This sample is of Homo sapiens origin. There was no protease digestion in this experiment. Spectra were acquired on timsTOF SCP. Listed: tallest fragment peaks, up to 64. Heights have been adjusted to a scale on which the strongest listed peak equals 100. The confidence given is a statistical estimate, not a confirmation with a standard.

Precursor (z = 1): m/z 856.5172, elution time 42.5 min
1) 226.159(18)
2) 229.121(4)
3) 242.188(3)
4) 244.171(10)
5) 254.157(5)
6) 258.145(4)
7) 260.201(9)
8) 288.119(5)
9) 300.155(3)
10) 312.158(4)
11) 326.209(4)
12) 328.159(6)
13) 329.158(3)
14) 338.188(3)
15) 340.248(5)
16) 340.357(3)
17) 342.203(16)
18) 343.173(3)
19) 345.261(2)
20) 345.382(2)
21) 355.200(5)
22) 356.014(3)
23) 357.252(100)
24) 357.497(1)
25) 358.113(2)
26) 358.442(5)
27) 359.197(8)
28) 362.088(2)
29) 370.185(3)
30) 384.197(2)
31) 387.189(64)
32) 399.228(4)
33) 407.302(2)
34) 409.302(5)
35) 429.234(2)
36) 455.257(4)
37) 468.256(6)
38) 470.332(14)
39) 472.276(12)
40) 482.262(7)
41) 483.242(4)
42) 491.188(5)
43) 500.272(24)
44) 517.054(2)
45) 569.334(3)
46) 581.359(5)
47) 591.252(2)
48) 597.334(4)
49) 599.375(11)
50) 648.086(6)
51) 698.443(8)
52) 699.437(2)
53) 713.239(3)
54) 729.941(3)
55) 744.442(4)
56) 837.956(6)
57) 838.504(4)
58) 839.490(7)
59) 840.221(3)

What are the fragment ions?
357.252 (y3); 387.189 (b4); 500.272 (b5); 226.159 (int(PK)); 342.203 (int(VEL)); 470.332 (y4); 472.276 (a5); 599.375 (y5); 260.201 (y2); 359.197 (a4); 698.443 (y6); 482.262 (b5-H2O); 839.490 (prec-NH3); 581.359 (y5-H2O); 229.121 (int(VE)); 258.145 (b3); 597.334 (b6); 838.504 (prec-H2O); 569.334 (a6); 242.188 (y2-H2O); 300.155 (int(AVE)); 699.437 (y6 13C)

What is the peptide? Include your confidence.
SAVELPKI (very likely)